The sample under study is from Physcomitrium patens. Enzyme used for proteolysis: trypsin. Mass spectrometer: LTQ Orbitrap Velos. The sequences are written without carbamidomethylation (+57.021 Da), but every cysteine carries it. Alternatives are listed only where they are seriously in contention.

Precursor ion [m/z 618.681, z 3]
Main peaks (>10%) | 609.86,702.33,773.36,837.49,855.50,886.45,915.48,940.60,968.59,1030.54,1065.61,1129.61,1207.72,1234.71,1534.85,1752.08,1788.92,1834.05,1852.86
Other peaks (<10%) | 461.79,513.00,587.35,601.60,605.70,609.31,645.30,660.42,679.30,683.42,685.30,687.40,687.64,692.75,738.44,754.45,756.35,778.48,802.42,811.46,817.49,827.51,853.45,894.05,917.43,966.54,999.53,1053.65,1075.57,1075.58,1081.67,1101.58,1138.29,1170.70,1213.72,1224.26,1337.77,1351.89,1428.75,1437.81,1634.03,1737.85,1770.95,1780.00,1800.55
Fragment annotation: y(6) = 645.30, y(7) = 702.33, y(8) = 773.36, y(9) = 886.45, y(10) = 999.53, b(6) = 683.42, b(7) = 754.45, b(8) = 855.50, b(9) = 968.59, b(10) = 1081.67, y(7)-NH3 = 685.30, y(8)-NH3 = 756.35, b(8)-H2O = 837.49, a(8) = 827.51
Candidate: VTRLNVATIIAGNGNNAR
Reliability: high
Mods: none
Theoretical neutral mass: 1853.0231 Da
Intensity explained: 32%
Backbone bonds with an ion: 7 of 17
Protein: Uncharacterized protein (LOC112278633, A0A2K1I9Q9)
Protein positions: 106-123
Neutral mass: 1853.021 Da
Stretches of unproven order: V1-V6, N13-R18